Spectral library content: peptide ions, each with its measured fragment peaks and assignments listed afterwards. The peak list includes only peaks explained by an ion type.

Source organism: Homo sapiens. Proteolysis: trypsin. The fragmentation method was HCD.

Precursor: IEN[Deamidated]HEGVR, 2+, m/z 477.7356
(86.097,100) "imm L/I"
(412.189,32) "y7-H2O^2"
(215.140,30) "a2"
(712.339,27) "y6"
(356.673,25) "y6^2"
(299.160,24) "y5^2"
(597.312,23) "y5"
(421.195,21) "y7^2"
(175.120,20) "y1"
(331.210,20) "y3"
(460.257,18) "y4"
(841.383,15) "y7"
(110.072,15) "imm H"
(243.135,12) "b2"
(347.668,7) "y6-H2O^2"
(112.088,7) "imm R-NH3"
(102.056,6) "imm E"
(468.737,5) "precursor-H2O^2"
(72.082,5) "imm V"
(253.094,5) "N[Deamidated]H internal"
(158.093,4) "y1-NH3"
(84.045,3) "imm E-H2O"
(225.098,3) "N[Deamidated]H-CO internal"
Confidence in the match: 99%